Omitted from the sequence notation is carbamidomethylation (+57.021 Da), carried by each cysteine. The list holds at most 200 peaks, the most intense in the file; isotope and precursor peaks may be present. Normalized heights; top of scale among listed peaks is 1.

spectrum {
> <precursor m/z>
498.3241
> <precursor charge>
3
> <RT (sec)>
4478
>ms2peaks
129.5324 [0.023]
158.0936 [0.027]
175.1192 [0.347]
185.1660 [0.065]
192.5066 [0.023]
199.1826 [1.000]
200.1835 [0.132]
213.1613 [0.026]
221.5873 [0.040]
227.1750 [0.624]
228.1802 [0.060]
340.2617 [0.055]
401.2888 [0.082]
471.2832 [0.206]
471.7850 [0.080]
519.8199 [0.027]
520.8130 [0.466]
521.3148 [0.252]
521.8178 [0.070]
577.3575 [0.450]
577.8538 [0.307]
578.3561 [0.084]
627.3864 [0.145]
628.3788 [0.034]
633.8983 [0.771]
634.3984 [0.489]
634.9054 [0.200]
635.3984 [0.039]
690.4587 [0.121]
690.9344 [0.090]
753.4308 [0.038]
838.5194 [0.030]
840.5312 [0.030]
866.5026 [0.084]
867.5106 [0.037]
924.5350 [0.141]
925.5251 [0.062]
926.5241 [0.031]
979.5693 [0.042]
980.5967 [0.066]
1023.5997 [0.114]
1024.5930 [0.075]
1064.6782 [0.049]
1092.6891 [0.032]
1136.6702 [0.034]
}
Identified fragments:
175.1192  y(1) +R
401.2888  y(3) +II
627.3864  y(5) +PE
471.2832  y(8)^2 +GTR
520.8130  y(9)^2 +V
577.3575  y(10)^2 +I
633.8983  y(11)^2 +I
227.1750  b(2) +LL
340.2617  b(3) +I
1092.6891  b(10)
158.0936  y(1)-NH3
924.5350  y(8)-NH3
1023.5997  y(9)-NH3
1136.6702  y(10)-NH3
199.1826  a(2)
185.1660  internal-IV-CO
213.1613  internal-IV
200.1835  a(2)+i
228.1802  b(2)+i
471.7850  y(8)^2+i
521.3148  y(9)^2+i
521.8178  y(9)^2+2i
577.8538  y(10)^2+i
578.3561  y(10)^2+2i
634.3984  y(11)^2+i
634.9054  y(11)^2+2i
Matches:
* LLIIVGTRPEIIR, 0.99
Calculated monoisotopic mass: 1491.9501 Da; Precursor mass error: +0.3 ppm; Bonds covered: 7 of 12; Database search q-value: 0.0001; Protein match: UDP-N-acetylglucosamine 2-epimerase (cps4L, A0A0H2UNJ4); Protein positions: 20-32; Species: Streptococcus pneumoniae

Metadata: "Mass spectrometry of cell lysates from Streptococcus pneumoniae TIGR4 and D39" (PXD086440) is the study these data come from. The study's record names Streptococcus pneumoniae TIGR4 and Streptococcus pneumoniae D39. Experimental condition: strain: TIGR4; genotype: wild type; material: cell lysate; extract: size-exclusion fractions 4-5, >10 kDa, SDS-PAGE band. Peptides were produced with trypsin as the protease. MS used: Q Exactive HF.